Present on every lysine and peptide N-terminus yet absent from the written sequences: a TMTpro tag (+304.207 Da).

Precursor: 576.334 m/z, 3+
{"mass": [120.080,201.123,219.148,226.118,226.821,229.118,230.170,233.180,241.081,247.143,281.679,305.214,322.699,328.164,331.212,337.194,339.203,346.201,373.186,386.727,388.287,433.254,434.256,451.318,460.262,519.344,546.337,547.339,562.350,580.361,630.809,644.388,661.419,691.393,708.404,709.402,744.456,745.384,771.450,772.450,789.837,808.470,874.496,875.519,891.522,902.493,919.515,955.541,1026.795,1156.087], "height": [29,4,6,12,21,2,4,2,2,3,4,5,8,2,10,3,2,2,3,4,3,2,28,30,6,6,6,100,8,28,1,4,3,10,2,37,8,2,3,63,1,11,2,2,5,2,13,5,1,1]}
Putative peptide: ELPQFVEEK 99%
Formula: C67[13C]14H129N13[15N]4O23; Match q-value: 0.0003; Organism: Bdellovibrio bacteriovorus
Labelled peaks: 120.080 immonium F, 201.123 int(VE-CO), 219.148 int(FV-CO), 226.118 int(PQ), 229.118 int(VE), 247.143 int(FV), 281.679 y2-H2O^2+, 305.214 tag ion, 339.203 int(LPQ), 346.201 y3-H2O^2+, 373.186 int(PQF), 434.256 b1, 451.318 y1, 519.344 a2, 547.339 b2, 562.350 y2-H2O, 580.361 y2, 644.388 b3, 691.393 y3-H2O, 709.402 y3, 744.456 a4, 772.450 b4, 808.470 y4, 891.522 a5, 902.493 b5-NH3, 919.515 b5, 955.541 y5

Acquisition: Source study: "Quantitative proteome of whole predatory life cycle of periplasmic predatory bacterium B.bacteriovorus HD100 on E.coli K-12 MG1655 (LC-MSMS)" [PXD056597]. Sample organism: Bdellovibrio bacteriovorus HD100. Sample conditions: strain: HD100 and K-12 MG1655; material: cell pellet; genotype: wild type; medium: Ca/HEPES buffer. The protease here was trypsin. What were the spectra measured on? Orbitrap Fusion Lumos.